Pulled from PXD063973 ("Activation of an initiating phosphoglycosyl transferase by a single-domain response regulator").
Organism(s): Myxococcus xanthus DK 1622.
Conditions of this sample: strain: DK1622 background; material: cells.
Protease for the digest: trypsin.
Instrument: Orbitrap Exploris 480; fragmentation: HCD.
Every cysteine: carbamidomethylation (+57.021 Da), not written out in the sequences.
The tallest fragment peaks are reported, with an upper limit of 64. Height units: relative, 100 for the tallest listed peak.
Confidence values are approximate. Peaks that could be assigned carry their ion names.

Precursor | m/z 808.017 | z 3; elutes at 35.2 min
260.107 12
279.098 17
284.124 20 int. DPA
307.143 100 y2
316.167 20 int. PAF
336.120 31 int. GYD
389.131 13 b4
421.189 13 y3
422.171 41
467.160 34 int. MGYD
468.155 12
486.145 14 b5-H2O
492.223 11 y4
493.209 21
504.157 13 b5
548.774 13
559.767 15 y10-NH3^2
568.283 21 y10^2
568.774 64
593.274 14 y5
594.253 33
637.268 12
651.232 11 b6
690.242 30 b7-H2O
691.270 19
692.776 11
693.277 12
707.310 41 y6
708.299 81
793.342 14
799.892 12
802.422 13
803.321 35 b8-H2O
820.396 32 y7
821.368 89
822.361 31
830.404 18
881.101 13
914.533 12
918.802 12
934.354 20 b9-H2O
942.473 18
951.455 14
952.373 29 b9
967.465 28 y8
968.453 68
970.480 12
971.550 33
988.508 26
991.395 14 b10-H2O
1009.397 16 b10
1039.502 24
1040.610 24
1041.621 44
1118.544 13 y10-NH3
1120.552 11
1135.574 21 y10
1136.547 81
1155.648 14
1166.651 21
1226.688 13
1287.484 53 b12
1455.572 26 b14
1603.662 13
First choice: TGDDDFGLMGYDPAFLNTANCK
Probability: 99%
Runners-up: none
Molecular formula: C104H152N26O37S2 | Intensity explained: 41% | Backbone bonds with an ion: 13 of 21 | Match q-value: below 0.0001 | Protein match: Citrate synthase (gltA, Q1D6L0) | Order taken from the database: T1-D4, G7-M9, Y11-D12, P13-A14, C21-K22